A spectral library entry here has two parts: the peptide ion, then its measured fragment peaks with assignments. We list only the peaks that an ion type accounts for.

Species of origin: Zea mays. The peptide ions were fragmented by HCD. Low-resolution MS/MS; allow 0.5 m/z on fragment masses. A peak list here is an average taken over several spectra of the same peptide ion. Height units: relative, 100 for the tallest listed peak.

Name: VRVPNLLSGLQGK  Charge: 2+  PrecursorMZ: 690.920
[
147.24 : 53 "y1"
186.16 : 48 "y2-H2O"
204.21 : 86 "y2"
239.23 : 41 "b2-NH3"
256.22 : 28 "b2"
314.30 : 40 "y3-H2O"
332.27 : 50 "y3"
355.23 : 32 "b3"
502.42 : 26 "y5"
589.34 : 51 "y6"
679.55 : 44 "b6"
682.29 : 84 "p-H2O²⁺"
702.54 : 24 "y7"
764.62 : 29 "a7"
792.66 : 55 "b7"
793.72 : 26 "b7 iso1"
879.57 : 32 "b8"
936.67 : 94 "b9"
937.61 : 36 "b9 iso1"
1026.69 : 34 "y10"
1049.71 : 100 "b10"
1050.73 : 27 "b10 iso1"
1149.84 : 29 "a11"
1177.78 : 81 "b11"
1178.82 : 34 "b11 iso1"
]
Confidence: 99%